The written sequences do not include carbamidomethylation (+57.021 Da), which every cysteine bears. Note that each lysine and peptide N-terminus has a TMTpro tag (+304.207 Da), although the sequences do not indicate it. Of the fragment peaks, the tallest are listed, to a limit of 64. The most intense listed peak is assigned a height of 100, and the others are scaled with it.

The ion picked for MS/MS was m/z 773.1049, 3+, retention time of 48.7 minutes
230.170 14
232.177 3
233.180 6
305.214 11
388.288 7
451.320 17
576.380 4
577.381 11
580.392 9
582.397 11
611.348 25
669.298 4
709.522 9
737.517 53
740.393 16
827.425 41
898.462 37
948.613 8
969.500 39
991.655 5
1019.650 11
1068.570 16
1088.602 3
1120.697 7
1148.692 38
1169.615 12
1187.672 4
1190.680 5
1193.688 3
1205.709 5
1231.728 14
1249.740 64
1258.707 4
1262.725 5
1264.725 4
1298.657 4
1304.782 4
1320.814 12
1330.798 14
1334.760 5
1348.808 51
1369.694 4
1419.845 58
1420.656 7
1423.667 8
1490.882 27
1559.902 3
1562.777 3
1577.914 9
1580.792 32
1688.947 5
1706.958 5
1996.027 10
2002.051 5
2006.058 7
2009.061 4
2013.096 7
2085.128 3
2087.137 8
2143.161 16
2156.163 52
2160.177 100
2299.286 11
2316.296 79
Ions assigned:
305.214  intact tag
451.320  y1
611.348  y2
709.522  a1
737.517  b1
740.393  y3
827.425  y4
898.462  y5
948.613  b3
969.500  y6
991.655  a4
1019.650  b4
1068.570  y7
1120.697  a5
1148.692  b5
1169.615  y8
1231.728  b6-18
1249.740  b6
1298.657  y9
1320.814  a7
1330.798  b7-18
1348.808  b7
1369.694  y10
1419.845  b8
1490.882  b9
1559.902  b10-18
1562.777  y12-18
1577.914  b10
1580.792  y12
1688.947  b11-18
1706.958  b11
Best candidate: KPNAETVAASECK, 99%
Modified residues: only the fixed ones
Elemental formula: C81[13C]21H172N20[15N]6O31S
Matched intensity: 60%
Neutral mass: 2316.293 Da
Order not shown by the fragments: P2-N3

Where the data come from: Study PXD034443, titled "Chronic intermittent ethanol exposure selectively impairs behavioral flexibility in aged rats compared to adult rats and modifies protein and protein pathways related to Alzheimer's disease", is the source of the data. Species: Rattus norvegicus. Recorded for this sample: material: hippocampus; time: young adult (8 weeks old at start); tmt mix: ethanol gavage and water gavage rats; fraction: 5. Digestion was done with trypsin. Run on Q Exactive HF.